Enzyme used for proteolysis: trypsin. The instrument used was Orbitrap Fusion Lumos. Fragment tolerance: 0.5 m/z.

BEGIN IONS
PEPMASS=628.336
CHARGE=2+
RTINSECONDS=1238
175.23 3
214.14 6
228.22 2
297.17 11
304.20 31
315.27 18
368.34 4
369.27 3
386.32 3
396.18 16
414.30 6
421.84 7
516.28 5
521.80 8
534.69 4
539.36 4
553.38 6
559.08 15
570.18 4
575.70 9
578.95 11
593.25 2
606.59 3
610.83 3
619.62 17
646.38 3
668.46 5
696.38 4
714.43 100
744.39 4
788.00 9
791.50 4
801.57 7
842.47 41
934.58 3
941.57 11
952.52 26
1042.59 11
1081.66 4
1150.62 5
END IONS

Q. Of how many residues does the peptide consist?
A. Its length is 11 residues.

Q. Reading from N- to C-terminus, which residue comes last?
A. The residue is arginine (R).

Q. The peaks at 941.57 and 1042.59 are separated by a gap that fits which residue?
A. Observed difference: 101.02. Matching residue: threonine (T). Residue mass: 101.05.

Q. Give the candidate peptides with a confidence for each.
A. VNTVKPTPDER [99%]

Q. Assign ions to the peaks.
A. 175.23 (y1), 214.14 (b2), 297.17 (b3-H2O), 304.20 (y2), 315.27 (b3), 386.32 (a4), 396.18 (b4-H2O), 414.30 (b4), 421.84 (y7++), 516.28 (y4), 521.80 (y9++), 578.95 (y10++), 619.62 (precursor-H2O++), 696.38 (y6-H2O), 714.43 (y6), 842.47 (y7), 934.58 (b9-H2O), 941.57 (y8), 952.52 (b9), 1042.59 (y9), 1081.66 (b10)